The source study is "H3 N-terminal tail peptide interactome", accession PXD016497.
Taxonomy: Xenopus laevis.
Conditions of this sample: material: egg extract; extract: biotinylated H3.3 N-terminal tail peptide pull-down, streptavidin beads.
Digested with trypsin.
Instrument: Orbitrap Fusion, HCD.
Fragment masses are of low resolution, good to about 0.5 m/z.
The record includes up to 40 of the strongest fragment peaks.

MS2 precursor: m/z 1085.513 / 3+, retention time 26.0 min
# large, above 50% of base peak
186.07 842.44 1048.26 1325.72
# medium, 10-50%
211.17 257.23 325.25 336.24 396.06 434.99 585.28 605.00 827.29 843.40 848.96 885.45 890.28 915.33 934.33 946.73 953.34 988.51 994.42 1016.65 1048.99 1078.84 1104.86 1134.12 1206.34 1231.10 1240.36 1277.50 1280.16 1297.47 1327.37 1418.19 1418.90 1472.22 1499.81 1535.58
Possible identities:
1. NAAYGQGGGPDGNPLGGAQSHAAPGNESHPVLEK [90%]
Modified residues: none
Monoisotopic mass: 3253.5137 Da
Share of listed intensity explained: 55%
Protein match: YTH domain-containing family protein (XELAEV_18043576mg, A0A974H2I5)
Measured neutral mass: 3253.517 Da
Order taken from the database: N1-A2, G5-Q6, P10-D11, G12-N13, P14-G16, G17-S20, H21-A22, P24-H29, P30-K34
Explained peaks: 186.07 b(2)+, 257.23 b(3)+, 585.28 y(5)+, 605.00 b(6)+, 827.29 y(25)+++, 885.45 b(20)++, 915.33 y(18)++, 934.33 y(19)-H2O++, 988.51 b(11)+, 1048.26 y(21)++, 1134.12 y(23)++, 1206.34 y(11)+, 1231.10 y(25)-H2O++, 1240.36 y(25)++, 1277.50 y(12)+, 1297.47 y(27)++, 1325.72 y(28)++, 1418.19 y(30)++, 1499.81 y(31)++, 1535.58 y(32)++